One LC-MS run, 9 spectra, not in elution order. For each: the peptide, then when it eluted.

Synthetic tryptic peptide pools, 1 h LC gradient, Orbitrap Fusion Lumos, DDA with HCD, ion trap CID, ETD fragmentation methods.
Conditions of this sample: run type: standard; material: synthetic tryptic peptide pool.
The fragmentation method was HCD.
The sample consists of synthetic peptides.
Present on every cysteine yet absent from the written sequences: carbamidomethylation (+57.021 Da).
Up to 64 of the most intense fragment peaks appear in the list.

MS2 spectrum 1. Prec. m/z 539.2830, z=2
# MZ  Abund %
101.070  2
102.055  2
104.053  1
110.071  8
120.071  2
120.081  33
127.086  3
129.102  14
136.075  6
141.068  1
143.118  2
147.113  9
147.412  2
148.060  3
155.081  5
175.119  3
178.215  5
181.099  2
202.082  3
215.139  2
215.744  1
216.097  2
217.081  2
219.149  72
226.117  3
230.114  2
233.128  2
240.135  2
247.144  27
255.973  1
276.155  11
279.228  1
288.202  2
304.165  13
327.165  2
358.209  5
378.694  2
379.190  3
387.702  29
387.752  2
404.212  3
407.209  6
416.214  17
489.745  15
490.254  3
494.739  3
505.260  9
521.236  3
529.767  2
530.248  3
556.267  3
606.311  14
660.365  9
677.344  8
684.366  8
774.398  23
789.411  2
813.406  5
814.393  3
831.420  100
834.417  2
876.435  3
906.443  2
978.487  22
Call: VFGPATTQKE
Estimated probability: 99%
Matched peaks: 148.060 -> y1, 276.155 -> y2, 404.212 -> y3, 505.260 -> y4, 606.311 -> y5, 677.344 -> y6, 774.398 -> y7, 387.702 -> y7^2+, 831.420 -> y8, 416.214 -> y8^2+, 978.487 -> y9, 489.745 -> y9^2+, 247.144 -> b2, 304.165 -> b3, 378.694 -> y7-H2O^2+, 379.190 -> y7-NH3^2+, 813.406 -> y8-H2O, 814.393 -> y8-NH3, 407.209 -> y8-H2O^2+, 219.149 -> a2, 127.086 -> internal-GP-CO, 155.081 -> internal-GP, 226.117 -> internal-GPA, 230.114 -> internal-TQ, 327.165 -> internal-GPAT, 358.209 -> internal-TQK, 101.070 -> imm. Q, 102.055 -> imm. E, 120.081 -> imm. F, 490.254 -> y9^2+ 13C
tR = 20.0 min

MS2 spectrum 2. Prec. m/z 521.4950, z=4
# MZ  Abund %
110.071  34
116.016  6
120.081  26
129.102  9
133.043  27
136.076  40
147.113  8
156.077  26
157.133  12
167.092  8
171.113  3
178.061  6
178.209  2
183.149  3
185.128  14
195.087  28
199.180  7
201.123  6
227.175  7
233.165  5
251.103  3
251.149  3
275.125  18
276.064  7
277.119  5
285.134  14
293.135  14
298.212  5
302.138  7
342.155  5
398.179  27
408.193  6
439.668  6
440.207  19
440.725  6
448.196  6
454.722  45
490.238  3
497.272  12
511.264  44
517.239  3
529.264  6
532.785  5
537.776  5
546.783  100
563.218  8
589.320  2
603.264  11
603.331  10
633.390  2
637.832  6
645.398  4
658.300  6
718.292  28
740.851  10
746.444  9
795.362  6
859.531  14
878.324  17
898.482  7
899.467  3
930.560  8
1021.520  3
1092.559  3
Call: GHFNTTHLLALCDYFHH
Estimated probability: 99%
Matched peaks: 156.077 -> y1, 293.135 -> y2, 440.207 -> y3, 603.264 -> y4, 302.138 -> y4^2+, 718.292 -> y5, 878.324 -> y6, 439.668 -> y6^2+, 195.087 -> b2, 342.155 -> b3, 658.300 -> b6, 795.362 -> b7, 398.179 -> b7^2+, 454.722 -> b8^2+, 1021.520 -> b9, 511.264 -> b9^2+, 1092.559 -> b10, 546.783 -> b10^2+, 603.331 -> b11^2+, 740.851 -> b13^2+, 275.125 -> y2-H2O, 537.776 -> b10-H2O^2+, 167.092 -> a2, 517.239 -> prec-NH3^4+, 157.133 -> internal-LA-CO, 185.128 -> internal-LA, 199.180 -> internal-LL-CO, 227.175 -> internal-LL, 251.149 -> internal-HL, 276.064 -> internal-CD, 285.134 -> internal-HF, 298.212 -> internal-LLA, 448.196 -> internal-YFH, 563.218 -> internal-DYFH, 110.071 -> imm. H, 120.081 -> imm. F, 133.043 -> imm. C(cam), 136.076 -> imm. Y
tR = 38.9 min

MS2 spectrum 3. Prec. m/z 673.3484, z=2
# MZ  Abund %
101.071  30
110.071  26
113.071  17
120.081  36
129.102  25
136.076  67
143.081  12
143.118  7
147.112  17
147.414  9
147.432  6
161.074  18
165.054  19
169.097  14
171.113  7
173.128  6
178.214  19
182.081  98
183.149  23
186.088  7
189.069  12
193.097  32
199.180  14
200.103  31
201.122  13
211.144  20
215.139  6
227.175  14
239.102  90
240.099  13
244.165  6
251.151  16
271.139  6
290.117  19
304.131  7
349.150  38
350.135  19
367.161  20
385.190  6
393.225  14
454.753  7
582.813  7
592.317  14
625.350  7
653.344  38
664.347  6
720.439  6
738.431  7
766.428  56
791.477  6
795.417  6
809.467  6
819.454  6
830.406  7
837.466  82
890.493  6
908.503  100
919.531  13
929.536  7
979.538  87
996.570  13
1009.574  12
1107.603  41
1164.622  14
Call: GMTLLHLAAAQGY
Estimated probability: 99%
Matched peaks: 182.081 -> y1, 239.102 -> y2, 367.161 -> y3, 830.406 -> y8, 189.069 -> b2, 290.117 -> b3, 653.344 -> b6, 766.428 -> b7, 837.466 -> b8, 908.503 -> b9, 454.753 -> b9^2+, 979.538 -> b10, 1107.603 -> b11, 1164.622 -> b12, 582.813 -> b12^2+, 349.150 -> y3-H2O, 350.135 -> y3-NH3, 385.190 -> b4-H2O, 819.454 -> b8-H2O, 890.493 -> b9-H2O, 161.074 -> a2, 625.350 -> a6, 738.431 -> a7, 809.467 -> a8, 664.347 -> prec-H2O^2+, 143.081 -> internal-AA, 186.088 -> internal-QG, 199.180 -> internal-LL-CO, 200.103 -> internal-AQ, 215.139 -> internal-TL, 227.175 -> internal-LL, 251.151 -> internal-LH, 271.139 -> internal-AAQ, 393.225 -> internal-HLAA, 101.071 -> imm. Q, 110.071 -> imm. H, 136.076 -> imm. Y
tR = 43.8 min

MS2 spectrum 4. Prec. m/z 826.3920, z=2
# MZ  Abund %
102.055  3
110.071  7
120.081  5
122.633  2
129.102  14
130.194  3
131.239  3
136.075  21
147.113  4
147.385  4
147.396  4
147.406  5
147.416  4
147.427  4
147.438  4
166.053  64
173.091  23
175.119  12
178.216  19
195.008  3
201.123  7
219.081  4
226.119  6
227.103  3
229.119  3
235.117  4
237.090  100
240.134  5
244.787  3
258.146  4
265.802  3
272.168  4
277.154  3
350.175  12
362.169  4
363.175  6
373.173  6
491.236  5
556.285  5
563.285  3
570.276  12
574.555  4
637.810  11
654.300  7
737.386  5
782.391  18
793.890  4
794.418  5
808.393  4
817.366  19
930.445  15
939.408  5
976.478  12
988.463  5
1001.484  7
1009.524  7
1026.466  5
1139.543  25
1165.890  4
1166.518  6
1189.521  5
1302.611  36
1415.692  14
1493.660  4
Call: ISGLDPHQQYYIAM(+15.99)
Estimated probability: 99%
Matched peaks: 166.053 -> y1, 237.090 -> y2, 350.175 -> y3, 1166.518 -> y9, 201.123 -> b2, 258.146 -> b3, 976.478 -> b9, 1139.543 -> b10, 570.276 -> b10^2+, 1302.611 -> b11, 1415.692 -> b12, 102.055 -> y1-CH4SO, 173.091 -> y2-CH4SO, 219.081 -> y2-H2O, 240.134 -> b3-H2O, 229.119 -> internal-LD, 235.117 -> internal-PH, 277.154 -> internal-YI, 363.175 -> internal-PHQ, 373.173 -> internal-SGLD, 491.236 -> internal-PHQQ, 654.300 -> internal-PHQQY, 817.366 -> internal-PHQQYY, 110.071 -> imm. H, 136.075 -> imm. Y
tR = 33.8 min

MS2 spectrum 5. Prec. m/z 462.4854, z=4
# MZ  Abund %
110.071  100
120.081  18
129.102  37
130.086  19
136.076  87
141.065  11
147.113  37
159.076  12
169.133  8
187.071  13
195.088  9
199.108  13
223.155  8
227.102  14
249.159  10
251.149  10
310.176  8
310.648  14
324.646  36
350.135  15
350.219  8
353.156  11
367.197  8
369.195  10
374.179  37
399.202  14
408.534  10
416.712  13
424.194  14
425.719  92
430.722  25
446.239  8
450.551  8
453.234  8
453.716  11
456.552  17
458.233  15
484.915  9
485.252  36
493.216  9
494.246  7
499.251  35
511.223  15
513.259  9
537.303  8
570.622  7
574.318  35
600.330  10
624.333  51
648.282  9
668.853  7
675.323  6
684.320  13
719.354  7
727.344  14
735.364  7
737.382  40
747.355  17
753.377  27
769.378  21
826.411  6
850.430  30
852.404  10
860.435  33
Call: HGSAASHVLHPESGLGYK
Estimated probability: 99%
Matched peaks: 147.113 -> y1, 310.176 -> y2, 367.197 -> y3, 537.303 -> y5, 624.333 -> y6, 753.377 -> y7, 850.430 -> y8, 425.719 -> y8^2+, 494.246 -> y9^2+, 600.330 -> y11^2+, 668.853 -> y12^2+, 446.239 -> y12^3+, 570.622 -> y17^3+, 195.088 -> b2, 353.156 -> b4, 424.194 -> b5, 511.223 -> b6, 648.282 -> b7, 324.646 -> b7^2+, 747.355 -> b8, 374.179 -> b8^2+, 860.435 -> b9, 430.722 -> b9^2+, 499.251 -> b10^2+, 408.534 -> b12^3+, 684.320 -> b14^2+, 456.552 -> b14^3+, 769.378 -> b16^2+, 513.259 -> b16^3+, 129.102 -> y1-H2O, 130.086 -> y1-NH3, 735.364 -> y7-H2O, 416.712 -> y8-H2O^2+, 493.216 -> b6-H2O, 675.323 -> b14-H2O^2+, 719.354 -> a8, 141.065 -> internal-SA-H2O, 159.076 -> internal-SA, 199.108 -> internal-PE-CO, 223.155 -> internal-LH-CO, 227.102 -> internal-PE, 251.149 -> internal-LH, 350.219 -> internal-HVL, 110.071 -> imm. H, 136.076 -> imm. Y
tR = 20.2 min

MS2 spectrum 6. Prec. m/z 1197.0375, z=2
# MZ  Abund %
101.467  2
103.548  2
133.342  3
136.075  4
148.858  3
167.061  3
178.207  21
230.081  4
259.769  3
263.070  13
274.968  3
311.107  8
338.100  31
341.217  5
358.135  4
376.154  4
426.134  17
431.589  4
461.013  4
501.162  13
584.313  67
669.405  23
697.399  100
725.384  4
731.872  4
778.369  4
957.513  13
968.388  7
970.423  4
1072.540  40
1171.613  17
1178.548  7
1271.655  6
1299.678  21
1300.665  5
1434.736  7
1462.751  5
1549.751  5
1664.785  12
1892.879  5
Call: NRLAEIPYDVQYSDIDYM(+15.99)DG
Estimated probability: 99%
Matched peaks: 338.100 -> y3, 501.162 -> y4, 584.313 -> b5, 697.399 -> b6, 957.513 -> b8, 1072.540 -> b9, 1171.613 -> b10, 1299.678 -> b11, 1462.751 -> b12, 731.872 -> b12^2+, 1549.751 -> b13, 1664.785 -> b14, 1892.879 -> b16, 669.405 -> a6, 1271.655 -> a11, 1434.736 -> a12, 263.070 -> internal-M(+15.99)D, 311.107 -> internal-YM(+15.99), 376.154 -> internal-PYD, 426.134 -> internal-DYM(+15.99), 136.075 -> imm. Y, 1300.665 -> b11 13C
tR = 40.8 min

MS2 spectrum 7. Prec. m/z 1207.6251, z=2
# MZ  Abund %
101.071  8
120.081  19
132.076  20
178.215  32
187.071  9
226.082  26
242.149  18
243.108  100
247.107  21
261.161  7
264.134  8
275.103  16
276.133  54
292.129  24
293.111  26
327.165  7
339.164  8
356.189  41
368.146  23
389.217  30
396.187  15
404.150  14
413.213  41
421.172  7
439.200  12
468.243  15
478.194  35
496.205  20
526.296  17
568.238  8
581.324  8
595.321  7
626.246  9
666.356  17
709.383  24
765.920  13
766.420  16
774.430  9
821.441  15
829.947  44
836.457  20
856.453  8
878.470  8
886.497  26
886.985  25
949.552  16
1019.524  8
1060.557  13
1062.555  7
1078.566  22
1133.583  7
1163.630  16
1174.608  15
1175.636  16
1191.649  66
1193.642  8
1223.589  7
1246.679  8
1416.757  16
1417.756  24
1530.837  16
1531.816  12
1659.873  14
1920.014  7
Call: NQLGLSLQSHLPELQLFQYEG
Estimated probability: 99%
Matched peaks: 368.146 -> y3, 496.205 -> y4, 1223.589 -> y10, 243.108 -> b2, 356.189 -> b3, 413.213 -> b4, 526.296 -> b5, 1078.566 -> b10, 1191.649 -> b11, 1417.756 -> b13, 709.383 -> b13^2+, 1530.837 -> b14, 765.920 -> b14^2+, 829.947 -> b15^2+, 886.497 -> b16^2+, 187.071 -> y2-H2O, 478.194 -> y4-H2O, 626.246 -> y5-NH3, 226.082 -> b2-NH3, 339.164 -> b3-NH3, 396.187 -> b4-NH3, 595.321 -> b6-H2O, 836.457 -> b8-H2O, 1060.557 -> b10-H2O, 1174.608 -> b11-NH3, 821.441 -> b15-NH3^2+, 242.149 -> internal-QL, 261.161 -> internal-LF, 264.134 -> internal-QY-CO, 275.103 -> internal-YE-H2O, 276.133 -> internal-FQ, 292.129 -> internal-QY, 293.111 -> internal-YE, 389.217 -> internal-QLF, 421.172 -> internal-QYE, 439.200 -> internal-FQY, 468.243 -> internal-PELQ, 568.238 -> internal-FQYE, 581.324 -> internal-PELQL, 101.071 -> imm. Q, 120.081 -> imm. F, 766.420 -> b14^2+ 13C, 886.985 -> b16^2+ 13C, 1531.816 -> b14 13C
tR = 54.6 min

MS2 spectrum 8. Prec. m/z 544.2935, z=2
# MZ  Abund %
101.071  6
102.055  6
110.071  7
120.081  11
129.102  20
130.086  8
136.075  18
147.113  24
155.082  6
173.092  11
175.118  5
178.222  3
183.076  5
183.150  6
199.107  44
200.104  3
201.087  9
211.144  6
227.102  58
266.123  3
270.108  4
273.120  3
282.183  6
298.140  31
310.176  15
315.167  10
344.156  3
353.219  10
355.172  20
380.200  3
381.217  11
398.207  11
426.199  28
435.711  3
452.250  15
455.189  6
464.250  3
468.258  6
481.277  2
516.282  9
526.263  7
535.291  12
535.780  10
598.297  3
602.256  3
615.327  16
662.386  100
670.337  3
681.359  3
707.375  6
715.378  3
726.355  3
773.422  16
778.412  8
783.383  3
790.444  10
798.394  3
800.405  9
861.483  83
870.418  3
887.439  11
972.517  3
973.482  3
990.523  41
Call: PEAQPIAAYK
Estimated probability: 99%
Matched peaks: 147.113 -> y1, 310.176 -> y2, 381.217 -> y3, 452.250 -> y4, 662.386 -> y6, 790.444 -> y7, 861.483 -> y8, 990.523 -> y9, 227.102 -> b2, 298.140 -> b3, 426.199 -> b4, 707.375 -> b7, 778.412 -> b8, 129.102 -> y1-H2O, 130.086 -> y1-NH3, 773.422 -> y7-NH3, 972.517 -> y9-H2O, 199.107 -> a2, 398.207 -> a4, 535.291 -> prec-H2O^2+, 535.780 -> prec-NH3^2+, 173.092 -> internal-EA-CO, 183.076 -> internal-EA-H2O, 183.150 -> internal-PI-CO, 200.104 -> internal-AQ, 201.087 -> internal-EA, 211.144 -> internal-PI, 282.183 -> internal-PIA, 353.219 -> internal-PIAA, 516.282 -> internal-PIAAY, 101.071 -> imm. Q, 102.055 -> imm. E, 136.075 -> imm. Y
tR = 22.0 min

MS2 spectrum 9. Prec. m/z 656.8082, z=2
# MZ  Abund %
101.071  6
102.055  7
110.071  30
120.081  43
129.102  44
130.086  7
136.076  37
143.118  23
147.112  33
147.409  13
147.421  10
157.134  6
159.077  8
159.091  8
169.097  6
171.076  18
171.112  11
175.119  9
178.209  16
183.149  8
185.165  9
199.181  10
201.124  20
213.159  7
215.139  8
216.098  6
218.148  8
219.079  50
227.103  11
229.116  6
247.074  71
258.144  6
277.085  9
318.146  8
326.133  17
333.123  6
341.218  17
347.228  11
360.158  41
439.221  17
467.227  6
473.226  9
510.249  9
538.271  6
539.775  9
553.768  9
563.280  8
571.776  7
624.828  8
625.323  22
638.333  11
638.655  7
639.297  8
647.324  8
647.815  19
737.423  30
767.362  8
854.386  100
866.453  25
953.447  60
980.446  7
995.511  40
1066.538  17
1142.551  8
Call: DMLVSQESFEK
Estimated probability: 99%
Matched peaks: 147.112 -> y1, 639.297 -> y5, 767.362 -> y6, 854.386 -> y7, 953.447 -> y8, 1066.538 -> y9, 247.074 -> b2, 360.158 -> b3, 129.102 -> y1-H2O, 130.086 -> y1-NH3, 258.144 -> y2-H2O, 219.079 -> a2, 185.165 -> internal-LV-CO, 213.159 -> internal-LV, 216.098 -> internal-SQ, 101.071 -> imm. Q, 102.055 -> imm. E, 120.081 -> imm. F
tR = 32.8 min